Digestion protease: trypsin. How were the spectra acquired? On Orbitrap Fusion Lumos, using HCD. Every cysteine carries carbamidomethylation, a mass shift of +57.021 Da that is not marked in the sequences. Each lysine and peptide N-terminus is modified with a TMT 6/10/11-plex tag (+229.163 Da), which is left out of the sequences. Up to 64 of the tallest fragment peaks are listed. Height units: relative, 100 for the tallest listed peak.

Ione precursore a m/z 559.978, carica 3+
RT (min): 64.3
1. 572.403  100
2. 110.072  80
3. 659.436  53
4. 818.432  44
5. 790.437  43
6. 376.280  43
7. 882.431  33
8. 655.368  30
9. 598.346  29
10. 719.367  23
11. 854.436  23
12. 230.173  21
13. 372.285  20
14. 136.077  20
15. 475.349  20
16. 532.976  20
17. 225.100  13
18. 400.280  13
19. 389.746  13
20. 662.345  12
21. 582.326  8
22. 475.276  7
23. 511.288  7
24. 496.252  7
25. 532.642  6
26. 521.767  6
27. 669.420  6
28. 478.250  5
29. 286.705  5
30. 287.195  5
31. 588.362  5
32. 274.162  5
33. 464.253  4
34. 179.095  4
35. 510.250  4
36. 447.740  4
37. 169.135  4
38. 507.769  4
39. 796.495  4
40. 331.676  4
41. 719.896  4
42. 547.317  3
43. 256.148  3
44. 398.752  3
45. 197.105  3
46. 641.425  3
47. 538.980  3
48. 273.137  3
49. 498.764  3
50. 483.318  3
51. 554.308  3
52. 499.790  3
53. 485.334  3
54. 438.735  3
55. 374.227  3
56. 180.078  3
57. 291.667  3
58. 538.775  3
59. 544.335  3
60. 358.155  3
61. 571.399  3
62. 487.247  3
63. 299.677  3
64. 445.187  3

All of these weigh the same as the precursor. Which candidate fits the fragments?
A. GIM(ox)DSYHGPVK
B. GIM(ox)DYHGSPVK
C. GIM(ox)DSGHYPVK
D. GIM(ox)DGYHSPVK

(D)

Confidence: 0.99
Annotated peaks: 110.072 imm(H), 136.077 imm(Y), 197.105 int HS-CO, 225.100 int HS, 230.173 cleaved tag, 286.705 y(3)++, 287.195 b(1), 358.155 int GYH, 372.285 a(2), 376.280 y(1), 389.746 y(5)-H2O++, 398.752 y(5)++, 400.280 b(2), 445.187 int GYHS, 475.349 y(2), 483.318 b(3)-CH4SO, 499.790 y(7)-H2O++, 510.250 b(7)++, 547.317 b(3), 554.308 prec-NH3+++, 572.403 y(3), 598.346 b(4)-CH4SO, 641.425 y(4)-H2O, 655.368 b(5)-CH4SO, 659.436 y(4), 662.345 b(4), 719.367 b(5), 796.495 y(5), 818.432 b(6)-CH4SO, 854.436 a(6), 882.431 b(6)